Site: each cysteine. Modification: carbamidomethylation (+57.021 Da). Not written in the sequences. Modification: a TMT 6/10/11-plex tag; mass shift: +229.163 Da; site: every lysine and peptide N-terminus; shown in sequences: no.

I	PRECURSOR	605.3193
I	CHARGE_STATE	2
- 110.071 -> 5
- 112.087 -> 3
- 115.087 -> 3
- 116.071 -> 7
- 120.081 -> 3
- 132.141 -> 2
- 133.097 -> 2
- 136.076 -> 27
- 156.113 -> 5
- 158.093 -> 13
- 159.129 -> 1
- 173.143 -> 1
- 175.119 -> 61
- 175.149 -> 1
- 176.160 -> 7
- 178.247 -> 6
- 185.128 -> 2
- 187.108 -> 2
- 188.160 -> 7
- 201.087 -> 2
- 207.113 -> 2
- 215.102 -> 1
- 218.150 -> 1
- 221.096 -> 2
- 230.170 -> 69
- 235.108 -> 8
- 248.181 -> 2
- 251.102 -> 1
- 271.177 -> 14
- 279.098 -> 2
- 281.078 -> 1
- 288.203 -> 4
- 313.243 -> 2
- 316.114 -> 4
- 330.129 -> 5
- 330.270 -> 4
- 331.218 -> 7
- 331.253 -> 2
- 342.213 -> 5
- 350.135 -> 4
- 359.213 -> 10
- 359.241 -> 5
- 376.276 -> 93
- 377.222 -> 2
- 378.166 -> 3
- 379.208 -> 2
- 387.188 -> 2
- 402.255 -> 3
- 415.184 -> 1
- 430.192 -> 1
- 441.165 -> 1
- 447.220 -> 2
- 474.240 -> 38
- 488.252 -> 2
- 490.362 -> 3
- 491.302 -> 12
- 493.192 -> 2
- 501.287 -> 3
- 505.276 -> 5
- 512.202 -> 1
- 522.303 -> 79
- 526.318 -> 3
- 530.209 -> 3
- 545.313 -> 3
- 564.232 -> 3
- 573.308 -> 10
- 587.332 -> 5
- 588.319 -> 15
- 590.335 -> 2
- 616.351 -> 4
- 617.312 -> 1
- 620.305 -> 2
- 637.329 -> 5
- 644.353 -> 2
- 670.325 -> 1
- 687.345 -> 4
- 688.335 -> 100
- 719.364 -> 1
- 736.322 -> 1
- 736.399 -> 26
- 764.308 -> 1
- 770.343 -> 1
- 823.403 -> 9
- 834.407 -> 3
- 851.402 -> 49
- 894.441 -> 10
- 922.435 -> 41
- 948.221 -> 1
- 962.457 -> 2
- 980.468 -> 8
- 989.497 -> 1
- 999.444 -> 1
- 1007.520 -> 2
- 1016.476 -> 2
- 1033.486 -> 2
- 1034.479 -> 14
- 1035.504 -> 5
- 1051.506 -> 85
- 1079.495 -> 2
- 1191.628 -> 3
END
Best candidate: EDVDYAIR (confidence 0.99)
Molecular formula: C50[13C]4H85N12[15N]O18
Theoretical neutral mass: 1208.6240 Da
Bond coverage: 7 of 7
Measured neutral mass: 1208.624 Da
Identified fragments: immonium R-NH3 = 112.09, immonium Y = 136.08, y1-NH3 = 158.09, y1 = 175.12, internal AI = 185.13, internal DV-CO = 187.11, internal YA-CO = 207.11, internal DV = 215.10, whole tag = 230.17, internal YA = 235.11, internal DY-CO = 251.10, y2-NH3 = 271.18, internal DY = 279.10, y2 = 288.20, internal DVD = 330.13, a1 = 331.22, y3-NH3 = 342.21, internal DYA = 350.14, b1 = 359.21, y3 = 359.24, internal VDY = 378.17, b2 = 474.24, internal DVDY = 493.19, y4-NH3 = 505.28, y4 = 522.30, a3 = 545.31, b3 = 573.31, y5-NH3 = 620.31, y5 = 637.33, b4-H2O = 670.33, b4 = 688.34, y6 = 736.40, a5 = 823.40, y7-NH3 = 834.41, b5 = 851.40, a6 = 894.44, b6 = 922.44

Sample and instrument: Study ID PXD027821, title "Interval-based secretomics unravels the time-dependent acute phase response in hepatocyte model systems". Sample source (organism): Homo sapiens. Recorded for this sample: material: secretome (cell culture supernatant). For digestion, trypsin was used. Instrument used: Q Exactive.